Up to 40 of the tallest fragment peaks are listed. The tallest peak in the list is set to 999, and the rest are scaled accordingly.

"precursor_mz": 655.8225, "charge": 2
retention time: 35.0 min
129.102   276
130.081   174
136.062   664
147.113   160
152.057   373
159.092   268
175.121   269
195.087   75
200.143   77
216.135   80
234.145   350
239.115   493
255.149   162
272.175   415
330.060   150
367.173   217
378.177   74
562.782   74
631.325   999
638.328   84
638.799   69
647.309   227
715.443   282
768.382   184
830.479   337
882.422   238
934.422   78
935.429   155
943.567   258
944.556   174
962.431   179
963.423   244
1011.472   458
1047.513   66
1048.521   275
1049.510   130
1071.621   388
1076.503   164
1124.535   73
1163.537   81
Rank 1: WLENHPMVER - 99%
Mods: none
Mass error: +5.1 ppm
Share of listed intensity explained: 34%
Bonds covered: 6 of 9
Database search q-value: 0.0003
Protein: MetC, cystathionine beta-lyase (metC, Q57E07)
Location: 266-275
Stretches of unproven order: P6-E9
Peaks accounted for: y1 (175.12), y5 (631.33), y6 (768.38), y7 (882.42), y8 (1011.47), y9 (1124.54), y9++ (562.78), a2 (272.18), p-NH3++ (647.31), imm(W) (159.09)

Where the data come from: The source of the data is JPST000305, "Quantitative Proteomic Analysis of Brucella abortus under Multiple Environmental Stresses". The sample originates from Brucella abortus. Sample conditions: strain: 104-M; material: cells. Protein cleavage by trypsin. Which instrument? Q Exactive.